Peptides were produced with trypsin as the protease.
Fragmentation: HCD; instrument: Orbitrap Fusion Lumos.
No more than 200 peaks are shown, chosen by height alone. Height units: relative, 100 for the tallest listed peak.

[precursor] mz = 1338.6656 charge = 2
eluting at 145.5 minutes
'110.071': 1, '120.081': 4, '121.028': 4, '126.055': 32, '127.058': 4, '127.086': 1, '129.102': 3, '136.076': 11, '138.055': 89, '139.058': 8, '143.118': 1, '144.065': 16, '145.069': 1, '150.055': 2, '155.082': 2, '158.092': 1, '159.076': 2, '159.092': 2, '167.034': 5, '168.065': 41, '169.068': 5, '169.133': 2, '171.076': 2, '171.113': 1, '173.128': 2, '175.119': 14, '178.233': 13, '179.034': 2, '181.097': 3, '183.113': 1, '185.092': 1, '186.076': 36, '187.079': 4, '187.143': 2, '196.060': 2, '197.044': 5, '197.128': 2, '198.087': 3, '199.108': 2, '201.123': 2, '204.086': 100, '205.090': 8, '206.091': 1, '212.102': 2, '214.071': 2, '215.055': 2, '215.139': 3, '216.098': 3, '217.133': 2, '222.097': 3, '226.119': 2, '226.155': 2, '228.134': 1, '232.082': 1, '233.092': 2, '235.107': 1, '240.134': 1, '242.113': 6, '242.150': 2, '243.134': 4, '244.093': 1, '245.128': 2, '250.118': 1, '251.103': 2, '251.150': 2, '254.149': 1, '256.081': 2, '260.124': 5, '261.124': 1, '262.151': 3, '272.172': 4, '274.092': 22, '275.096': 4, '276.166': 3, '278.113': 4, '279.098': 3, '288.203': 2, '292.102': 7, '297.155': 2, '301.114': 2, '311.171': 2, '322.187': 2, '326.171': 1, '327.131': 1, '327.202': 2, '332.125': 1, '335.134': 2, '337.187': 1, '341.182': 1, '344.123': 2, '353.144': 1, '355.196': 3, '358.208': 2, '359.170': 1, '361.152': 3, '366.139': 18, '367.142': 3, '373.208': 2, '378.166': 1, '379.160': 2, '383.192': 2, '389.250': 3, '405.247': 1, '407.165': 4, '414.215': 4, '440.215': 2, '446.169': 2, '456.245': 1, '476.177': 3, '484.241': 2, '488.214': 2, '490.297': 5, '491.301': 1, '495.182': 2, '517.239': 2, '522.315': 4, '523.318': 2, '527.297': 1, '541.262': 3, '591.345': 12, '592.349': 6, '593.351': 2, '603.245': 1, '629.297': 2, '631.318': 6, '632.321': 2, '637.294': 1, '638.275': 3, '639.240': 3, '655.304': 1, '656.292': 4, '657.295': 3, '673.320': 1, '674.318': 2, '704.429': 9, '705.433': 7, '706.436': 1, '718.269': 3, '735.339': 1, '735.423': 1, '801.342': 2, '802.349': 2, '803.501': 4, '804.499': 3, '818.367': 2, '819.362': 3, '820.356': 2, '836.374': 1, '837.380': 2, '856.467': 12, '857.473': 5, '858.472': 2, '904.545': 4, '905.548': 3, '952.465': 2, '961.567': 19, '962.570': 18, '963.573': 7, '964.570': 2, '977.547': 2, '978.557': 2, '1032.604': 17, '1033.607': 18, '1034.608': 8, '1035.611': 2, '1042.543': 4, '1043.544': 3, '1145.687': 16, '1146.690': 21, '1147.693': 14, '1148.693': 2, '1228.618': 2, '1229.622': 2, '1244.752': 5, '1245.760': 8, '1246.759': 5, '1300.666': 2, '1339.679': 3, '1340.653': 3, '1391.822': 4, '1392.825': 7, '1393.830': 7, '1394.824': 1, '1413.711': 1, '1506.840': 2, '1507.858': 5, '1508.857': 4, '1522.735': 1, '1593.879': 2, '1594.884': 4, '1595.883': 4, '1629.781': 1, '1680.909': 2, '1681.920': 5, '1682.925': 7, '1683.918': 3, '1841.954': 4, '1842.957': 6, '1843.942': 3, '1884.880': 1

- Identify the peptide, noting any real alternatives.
  TGTLEGNYC(cam)SSDFVLAGTVITTITR (firm)

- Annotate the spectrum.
  Imm-F 120.081
Imm-Y 136.076
y1-NH3 158.092
b2 159.076
y1 175.119
b3-H2O 242.113
LAG internal 242.150
b3 260.124
y2 276.166
EGN internal 301.114
GNY internal 335.134
b4-H2O 355.196
b4 373.208
y3 389.250
b5-H2O 484.241
y4 490.297
y4 isotope 491.301
b6-H2O 541.262
y5 591.345
y5 isotope 592.349
y5 2nd isotope 593.351
b7-H2O 655.304
b7-NH3 656.292
b7-NH3 isotope 657.295
b7 673.320
y6 704.429
y6 isotope 705.433
y6 2nd isotope 706.436
y7 803.501
y7 isotope 804.499
b8-H2O 818.367
b8 836.374
y8 904.545
y8 isotope 905.548
y9 961.567
y9 isotope 962.570
y9 2nd isotope 963.573
y9 3rd isotope 964.570
y10 1032.604
y10 isotope 1033.607
y10 2nd isotope 1034.608
y10 3rd isotope 1035.611
y11 1145.687
y11 isotope 1146.690
y11 2nd isotope 1147.693
y11 3rd isotope 1148.693
y12 1244.752
y13 1391.822
y14 1506.840
y15 1593.879
y16 1680.909

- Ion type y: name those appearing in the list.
  y1, y2, y3, y4, y5, y6, y7, y8, y9, y10, y11, y12, y13, y14, y15 and y16.

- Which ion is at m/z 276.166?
  m/z 276.166 is due to y2, that is, the last 2 residues (TR), charge 1+.